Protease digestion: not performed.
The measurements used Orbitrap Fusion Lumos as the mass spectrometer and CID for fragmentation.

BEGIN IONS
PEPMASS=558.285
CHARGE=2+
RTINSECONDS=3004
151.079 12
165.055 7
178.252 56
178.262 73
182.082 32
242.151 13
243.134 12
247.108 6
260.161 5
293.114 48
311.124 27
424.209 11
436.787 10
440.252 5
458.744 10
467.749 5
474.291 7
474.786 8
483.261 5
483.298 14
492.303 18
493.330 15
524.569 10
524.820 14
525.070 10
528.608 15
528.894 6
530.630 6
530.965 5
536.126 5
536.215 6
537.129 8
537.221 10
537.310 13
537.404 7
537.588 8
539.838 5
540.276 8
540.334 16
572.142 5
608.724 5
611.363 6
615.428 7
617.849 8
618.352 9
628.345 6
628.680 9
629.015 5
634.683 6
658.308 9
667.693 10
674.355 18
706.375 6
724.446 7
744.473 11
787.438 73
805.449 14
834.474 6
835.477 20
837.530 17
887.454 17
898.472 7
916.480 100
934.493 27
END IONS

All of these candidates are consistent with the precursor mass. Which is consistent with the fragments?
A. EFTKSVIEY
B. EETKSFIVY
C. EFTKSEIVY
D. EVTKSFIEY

The answer is EVTKSFIEY, option D.

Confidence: very strong
Peak identities: y1 at 182.082; int IE at 243.134; y2-H2O at 293.114; y2 at 311.124; y3 at 424.209; b4-H2O at 440.252; b8-H2O^2 at 458.744; b8^2 at 467.749; y5 at 658.308; b6-H2O at 674.355; b7-H2O at 787.438; b7 at 805.449; y7 at 887.454; b8-H2O at 916.480; b8 at 934.493